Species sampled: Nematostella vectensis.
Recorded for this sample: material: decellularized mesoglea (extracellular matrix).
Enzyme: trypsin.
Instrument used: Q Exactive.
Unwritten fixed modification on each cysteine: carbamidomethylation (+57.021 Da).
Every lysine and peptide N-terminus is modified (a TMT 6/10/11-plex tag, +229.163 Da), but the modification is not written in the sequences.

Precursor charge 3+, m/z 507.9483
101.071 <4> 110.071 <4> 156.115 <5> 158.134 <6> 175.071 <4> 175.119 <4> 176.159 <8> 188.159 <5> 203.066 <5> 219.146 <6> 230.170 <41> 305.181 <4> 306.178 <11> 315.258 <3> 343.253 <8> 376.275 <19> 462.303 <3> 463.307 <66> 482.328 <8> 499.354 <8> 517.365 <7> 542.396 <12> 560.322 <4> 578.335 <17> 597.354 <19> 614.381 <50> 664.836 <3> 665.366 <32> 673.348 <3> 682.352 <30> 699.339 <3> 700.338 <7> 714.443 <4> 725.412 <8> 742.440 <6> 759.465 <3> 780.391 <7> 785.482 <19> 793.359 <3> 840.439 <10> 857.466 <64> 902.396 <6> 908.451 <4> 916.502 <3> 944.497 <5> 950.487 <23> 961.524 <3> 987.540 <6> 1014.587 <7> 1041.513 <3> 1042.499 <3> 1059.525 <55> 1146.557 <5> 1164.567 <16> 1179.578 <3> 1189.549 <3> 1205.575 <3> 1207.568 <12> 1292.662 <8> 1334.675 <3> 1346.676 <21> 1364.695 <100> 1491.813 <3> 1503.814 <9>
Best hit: IRDQDSDSK
Certainty: 99%
Mods: only the fixed ones
Chemical formula: C57[13C]8H110N16[15N]2O23
Mass error: +2.0 ppm
Intensity explained: 56%
Bond coverage: 8 of 8
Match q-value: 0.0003
Source protein: H(+)-transporting two-sector ATPase (NEMVEDRAFT_v1g246966, A7SRN1)
Residues: 8-16
Species: Nematostella vectensis
Measured neutral mass: 1520.823 Da
Fragment annotation: 101.071 = imm Q | 175.071 = DS-CO internal | 203.066 = DS internal | 230.170 = whole tag | 315.258 = a1 | 343.253 = b1 | 376.275 = y1 | 463.307 = y2 | 482.328 = b2-NH3 | 499.354 = b2 | 560.322 = y3-H2O | 578.335 = y3 | 597.354 = b3-NH3 | 614.381 = b3 | 665.366 = y4 | 714.443 = a4 | 725.412 = b4-NH3 | 742.440 = b4 | 780.391 = y5 | 840.439 = b5-NH3 | 857.466 = b5 | 908.451 = y6 | 916.502 = a6 | 944.497 = b6 | 1041.513 = b7-H2O | 1042.499 = b7-NH3 | 1059.525 = b7 | 1146.557 = b8 | 1179.578 = y8